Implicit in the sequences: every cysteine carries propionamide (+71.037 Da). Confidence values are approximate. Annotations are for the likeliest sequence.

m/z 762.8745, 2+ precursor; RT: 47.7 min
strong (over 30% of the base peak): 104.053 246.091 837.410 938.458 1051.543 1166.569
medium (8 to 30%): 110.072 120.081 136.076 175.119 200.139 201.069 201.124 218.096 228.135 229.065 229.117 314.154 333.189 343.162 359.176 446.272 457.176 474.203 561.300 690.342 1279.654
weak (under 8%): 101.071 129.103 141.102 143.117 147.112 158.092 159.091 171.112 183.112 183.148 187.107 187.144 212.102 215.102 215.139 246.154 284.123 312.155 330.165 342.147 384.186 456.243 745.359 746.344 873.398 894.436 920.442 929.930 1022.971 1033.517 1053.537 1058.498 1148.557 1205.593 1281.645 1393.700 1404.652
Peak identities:
m/z 175.12: y1
m/z 246.15: y2
m/z 333.19: y3
m/z 446.27: y4
m/z 561.30: y5
m/z 690.34: y6
m/z 837.41: y7
m/z 938.46: y8
m/z 1051.54: y9
m/z 1166.57: y10
m/z 1279.65: y11
m/z 1393.70: y12
m/z 246.09: b2
m/z 359.18: b3
m/z 474.20: b4
m/z 158.09: y1-NH3
m/z 920.44: y8-H2O
m/z 1148.56: y10-H2O
m/z 229.07: b2-NH3
m/z 342.15: b3-NH3
m/z 457.18: b4-NH3
m/z 218.10: a2
m/z 183.11: LS-H2O internal
m/z 187.14: LT-CO internal
m/z 200.14: NI-CO internal
m/z 201.12: LS internal
m/z 215.14: LT internal
m/z 228.14: NI internal
m/z 229.12: ID internal
m/z 312.16: DLT-H2O internal
m/z 330.17: DLT internal
m/z 343.16: NID internal
m/z 456.24: NIDL internal
m/z 104.05: Imm-M
m/z 120.08: Imm-F
Peptide matches:
1. MNIDLTFEDLSAR (confidence 99%)
Modifications: none
Elemental formula: C65H105N17O23S
Intensity explained: 81%
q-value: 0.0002
Observed mass: 1523.734 Da

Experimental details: Enzymatic digestion was performed using trypsin. These spectra were measured on Q Exactive.